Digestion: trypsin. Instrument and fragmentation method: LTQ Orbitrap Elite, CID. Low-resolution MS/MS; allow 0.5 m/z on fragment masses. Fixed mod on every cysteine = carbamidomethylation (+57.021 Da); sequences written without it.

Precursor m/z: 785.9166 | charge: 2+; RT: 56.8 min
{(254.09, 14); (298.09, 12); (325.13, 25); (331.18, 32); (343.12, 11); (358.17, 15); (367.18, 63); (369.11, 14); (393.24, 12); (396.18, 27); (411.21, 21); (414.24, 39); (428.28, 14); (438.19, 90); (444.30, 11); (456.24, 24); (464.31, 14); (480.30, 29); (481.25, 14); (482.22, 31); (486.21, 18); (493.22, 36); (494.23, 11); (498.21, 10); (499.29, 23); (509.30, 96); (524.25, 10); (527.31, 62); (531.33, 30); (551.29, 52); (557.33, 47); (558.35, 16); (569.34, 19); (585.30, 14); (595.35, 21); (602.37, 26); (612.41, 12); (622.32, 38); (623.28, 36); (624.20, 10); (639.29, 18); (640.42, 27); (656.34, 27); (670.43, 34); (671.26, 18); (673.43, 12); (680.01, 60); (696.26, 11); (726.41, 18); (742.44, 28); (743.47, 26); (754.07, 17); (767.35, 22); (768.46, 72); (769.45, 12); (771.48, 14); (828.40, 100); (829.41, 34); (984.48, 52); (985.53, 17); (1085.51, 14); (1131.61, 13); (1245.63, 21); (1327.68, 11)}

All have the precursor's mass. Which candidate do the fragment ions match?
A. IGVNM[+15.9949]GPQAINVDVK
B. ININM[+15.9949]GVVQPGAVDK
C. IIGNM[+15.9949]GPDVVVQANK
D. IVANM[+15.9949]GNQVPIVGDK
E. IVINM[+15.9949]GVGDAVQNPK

Answer: E
Match counts for b and y ions: 1 for A, 4 for B, 1 for C, 4 for D and 17 for E.

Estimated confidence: 99%
Peaks accounted for: 828.40 y8+; 680.01 y13++; 984.48 y10+; 493.22 y10++; 829.41 y8+ isotope; 656.34 y6+; 1245.63 y12+; 569.34 b5-H2O+; 639.29 y6-NH3+; 486.21 y4+; 726.41 b7-NH3+; 985.53 y10+ isotope; 358.17 y3+; 464.31 y9++; 585.30 y5+; 771.48 y7+; 1085.51 b11+; 1131.61 y11+; 298.09 a3+; 1327.68 b13+